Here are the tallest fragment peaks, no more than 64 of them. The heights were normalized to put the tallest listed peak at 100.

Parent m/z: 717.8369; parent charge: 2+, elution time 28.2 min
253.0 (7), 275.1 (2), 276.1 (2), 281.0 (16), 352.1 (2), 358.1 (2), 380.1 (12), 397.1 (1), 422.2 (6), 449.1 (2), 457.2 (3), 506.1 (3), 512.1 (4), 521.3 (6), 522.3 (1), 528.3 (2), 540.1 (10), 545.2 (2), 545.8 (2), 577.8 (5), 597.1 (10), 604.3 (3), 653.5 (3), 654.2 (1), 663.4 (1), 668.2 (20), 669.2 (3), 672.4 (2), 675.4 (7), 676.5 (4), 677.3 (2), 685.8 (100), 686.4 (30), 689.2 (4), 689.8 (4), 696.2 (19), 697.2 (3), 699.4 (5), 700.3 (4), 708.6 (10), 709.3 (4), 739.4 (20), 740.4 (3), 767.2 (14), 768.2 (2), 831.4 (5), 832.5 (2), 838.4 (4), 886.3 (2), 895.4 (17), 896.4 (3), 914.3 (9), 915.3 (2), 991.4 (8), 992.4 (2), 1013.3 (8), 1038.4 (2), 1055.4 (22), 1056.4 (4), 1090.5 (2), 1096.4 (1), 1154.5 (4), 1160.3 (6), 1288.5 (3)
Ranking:
1. C[Pyro-carbamidomethyl]HVC[Carbamidomethyl]GVAFVM[Oxidation]KK, 75%
Measured neutral mass: 1433.659 Da
Marked peaks:
ion	m/z
a2	253.0
y2	275.1
b2	281.0
a3	352.1
b3	380.1
y3	422.2
a4	512.1
y4	521.3
y4 M+1	522.3
b4	540.1
y10^2	577.8
b5	597.1
y5	668.2
y5 M+1	669.2
b6	696.2
b6 M+1	697.2
p-H2O^2	708.6
y6	739.4
y6 M+1	740.4
b7	767.2
b7 M+1	768.2
y7	838.4
y8	895.4
b8	914.3
b8 M+1	915.3
b9	1013.3
y9	1055.4
y9 M+1	1056.4
y10	1154.5
b10	1160.3
b11	1288.5

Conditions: Recorded for this sample: run type: standard; material: synthetic tryptic peptide pool. Mass spectrometer Orbitrap Fusion ETD, fragmentation CID. Fragment tolerance: 0.5 m/z. No biological sample was used; the peptides were synthesised.